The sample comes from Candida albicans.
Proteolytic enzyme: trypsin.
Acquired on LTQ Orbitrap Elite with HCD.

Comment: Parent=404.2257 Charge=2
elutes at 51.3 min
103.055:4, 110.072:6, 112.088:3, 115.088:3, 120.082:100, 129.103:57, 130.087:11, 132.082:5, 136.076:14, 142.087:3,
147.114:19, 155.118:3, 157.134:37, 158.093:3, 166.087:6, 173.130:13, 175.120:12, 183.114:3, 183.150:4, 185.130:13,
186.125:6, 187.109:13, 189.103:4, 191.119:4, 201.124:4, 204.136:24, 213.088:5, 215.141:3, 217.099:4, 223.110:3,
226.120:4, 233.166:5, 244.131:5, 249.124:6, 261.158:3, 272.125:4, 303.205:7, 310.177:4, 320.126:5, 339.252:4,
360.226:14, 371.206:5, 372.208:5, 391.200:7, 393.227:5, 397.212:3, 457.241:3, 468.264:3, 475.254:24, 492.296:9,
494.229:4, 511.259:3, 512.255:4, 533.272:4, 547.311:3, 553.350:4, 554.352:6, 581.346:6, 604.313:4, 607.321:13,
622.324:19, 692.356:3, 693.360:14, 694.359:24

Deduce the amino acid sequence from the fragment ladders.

Precursor: m/z 404.2257; charge: 2+; neutral mass: 806.437 Da.

In the y series, reading runs from the C-terminus and begins at water plus a proton (19.018):
y1 175.120: +156.102 = R
y3 393.227: +218.107 = a gap that may be A + F (this step gives no order)
y4 492.296: +99.069 = V
y5 607.321: +115.025 = D
y6 694.359: +87.038 = S
Gap between the last y ion and the whole peptide (MH+): 113.09 = L/I

Reading, N- to C-terminus: LSDV{218.107}R (unresolved stretches are given as masses). L = Leu or Ile.

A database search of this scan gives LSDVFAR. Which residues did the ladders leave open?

- FA: calculated 218.106, observed 218.107
Whole peptide: calculated 806.429 Da, measured 806.437.

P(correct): 0.98
Fragment annotation: 175.120: y1, 393.227: y3, 492.296: y4, 607.321: y5, 694.359: y6, 201.124: b2, 158.093: y1-17, 183.114: b2-18, 397.212: b4-18, 173.130: a2, 112.088: imm(R-17), 120.082: imm(F)